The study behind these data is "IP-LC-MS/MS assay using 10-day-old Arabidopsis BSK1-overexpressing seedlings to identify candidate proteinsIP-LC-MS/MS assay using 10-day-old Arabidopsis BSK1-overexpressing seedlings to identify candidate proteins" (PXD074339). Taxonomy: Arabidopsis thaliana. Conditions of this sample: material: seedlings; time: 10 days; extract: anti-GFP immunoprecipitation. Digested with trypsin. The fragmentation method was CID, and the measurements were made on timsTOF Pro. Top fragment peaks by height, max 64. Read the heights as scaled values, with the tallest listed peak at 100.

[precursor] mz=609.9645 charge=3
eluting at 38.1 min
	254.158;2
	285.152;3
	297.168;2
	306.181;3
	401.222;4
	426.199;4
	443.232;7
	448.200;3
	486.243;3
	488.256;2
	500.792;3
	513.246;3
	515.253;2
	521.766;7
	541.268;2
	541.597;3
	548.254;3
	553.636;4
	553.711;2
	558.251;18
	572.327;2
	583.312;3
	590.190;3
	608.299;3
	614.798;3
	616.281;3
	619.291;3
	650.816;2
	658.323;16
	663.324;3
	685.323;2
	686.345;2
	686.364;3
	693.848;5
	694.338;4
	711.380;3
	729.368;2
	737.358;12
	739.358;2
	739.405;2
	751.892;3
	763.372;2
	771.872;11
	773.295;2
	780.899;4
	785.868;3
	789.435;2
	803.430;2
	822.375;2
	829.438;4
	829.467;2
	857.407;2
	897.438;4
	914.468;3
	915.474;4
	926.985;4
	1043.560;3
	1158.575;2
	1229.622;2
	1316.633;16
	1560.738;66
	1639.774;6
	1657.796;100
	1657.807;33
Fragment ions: 426.199 [y3-NH3], 513.246 [y8-NH3 2+], 521.766 [y8 2+], 558.251 [y4], 614.798 [y9 2+], 616.281 [PSSASW internal], 658.323 [y10 2+], 685.323 [y11-NH3 2+], 686.345 [y5], 693.848 [y11 2+], 737.358 [y12 2+], 771.872 [y13-H2O 2+], 897.438 [y7-NH3], 914.468 [y7], 1560.738 [y13], 1639.774 [y14-H2O], 1657.796 [y14]
Peptide: GLPSSASWQDLKDHMR (99%)
PTMs: none | Calculated mass: 1826.8734 Da | Mass error: -0.9 ppm | Explained intensity: 60% | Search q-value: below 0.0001 | Order not shown by the fragments: G1-L2, D10-L11, D13-R16